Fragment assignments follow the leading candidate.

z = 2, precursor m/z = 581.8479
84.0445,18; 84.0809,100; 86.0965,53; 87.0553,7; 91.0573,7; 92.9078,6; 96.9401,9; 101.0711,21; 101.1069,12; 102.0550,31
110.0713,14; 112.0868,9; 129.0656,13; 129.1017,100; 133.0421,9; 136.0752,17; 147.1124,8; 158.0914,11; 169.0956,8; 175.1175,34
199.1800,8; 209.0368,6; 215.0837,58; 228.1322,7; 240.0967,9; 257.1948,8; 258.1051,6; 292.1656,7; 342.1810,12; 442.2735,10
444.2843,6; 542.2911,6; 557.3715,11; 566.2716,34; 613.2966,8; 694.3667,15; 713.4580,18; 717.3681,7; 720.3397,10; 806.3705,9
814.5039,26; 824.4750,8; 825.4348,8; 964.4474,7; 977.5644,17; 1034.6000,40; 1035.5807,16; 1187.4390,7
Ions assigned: y1 = 175.1175, y4 = 444.2843, y5 = 557.3715, y7 = 713.4580, y8 = 814.5039, y9 = 977.5644, y10 = 1034.6000, y1-NH3 = 158.0914, b2-NH3 = 169.0956, a1 = 101.1069, imm K-NH3 = 84.0809, imm L/I = 86.0965, imm R-NH3 = 112.0868, imm Y = 136.0752
Best match: KGYTGVILGVR 99%
Modified residues: none
Elemental formula: C53H91N15O14
Calculated mass: 1161.6870 Da
Precursor mass error: -4.9 ppm
Explained intensity: 42%
Backbone bonds with an ion: 7 of 10
Protein's organism: Nitrospira moscoviensis
Neutral mass: 1161.681 Da

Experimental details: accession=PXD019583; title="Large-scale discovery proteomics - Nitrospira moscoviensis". Origin (species): Nitrospira moscoviensis. Sample details: run type: fraction series; strain: M-1; genome: NZ_CP011801.1; material: cells; medium: NOB mineral salts medium with nitrite; setting: membrane bioreactor, steady state; extract: soluble protein fraction, high pH reversed-phase fractionated; fraction: high pH fraction 5. Digestion: trypsin. The instrument was Q Exactive.